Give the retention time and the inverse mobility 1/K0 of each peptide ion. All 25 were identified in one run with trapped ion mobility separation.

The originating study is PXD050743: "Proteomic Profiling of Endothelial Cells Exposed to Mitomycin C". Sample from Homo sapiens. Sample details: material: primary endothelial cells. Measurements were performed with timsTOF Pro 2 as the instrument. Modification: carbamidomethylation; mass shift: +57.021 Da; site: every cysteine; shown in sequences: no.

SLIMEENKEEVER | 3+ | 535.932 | 17.4 min | 0.819
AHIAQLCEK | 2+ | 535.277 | 10.2 min | 0.864
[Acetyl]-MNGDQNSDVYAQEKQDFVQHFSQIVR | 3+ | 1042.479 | 51.4 min | 1.069
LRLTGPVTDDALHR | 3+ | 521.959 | 24.5 min | 0.841
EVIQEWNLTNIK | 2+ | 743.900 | 43.5 min | 1.014
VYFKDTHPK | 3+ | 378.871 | 8.4 min | 0.711
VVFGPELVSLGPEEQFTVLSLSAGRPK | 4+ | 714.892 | 60.8 min | 0.987
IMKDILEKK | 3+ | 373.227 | 14.1 min | 0.699
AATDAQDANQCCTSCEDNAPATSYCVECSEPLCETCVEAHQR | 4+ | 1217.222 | 28.2 min | 1.005
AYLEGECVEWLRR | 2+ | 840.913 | 35.9 min | 1.111
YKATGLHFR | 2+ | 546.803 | 13.2 min | 0.891
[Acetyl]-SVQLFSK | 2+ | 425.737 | 19.0 min | 0.784
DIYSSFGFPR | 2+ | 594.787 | 46.6 min | 0.891
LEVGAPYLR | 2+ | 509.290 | 31.2 min | 0.848
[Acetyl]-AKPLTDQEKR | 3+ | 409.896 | 8.7 min | 0.726
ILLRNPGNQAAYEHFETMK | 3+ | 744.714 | 29.6 min | 0.962
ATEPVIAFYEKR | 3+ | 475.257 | 30.3 min | 0.814
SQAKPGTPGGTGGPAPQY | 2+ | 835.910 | 14.0 min | 0.999
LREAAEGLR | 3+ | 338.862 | 9.5 min | 0.714
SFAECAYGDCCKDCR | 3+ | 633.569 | 12.9 min | 0.847
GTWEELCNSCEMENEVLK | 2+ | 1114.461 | 43.1 min | 1.201
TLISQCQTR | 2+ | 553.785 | 11.7 min | 0.864
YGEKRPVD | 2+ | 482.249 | 6.5 min | 0.810
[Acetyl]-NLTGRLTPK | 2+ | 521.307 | 14.1 min | 0.863
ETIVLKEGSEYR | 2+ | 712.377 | 17.7 min | 1.027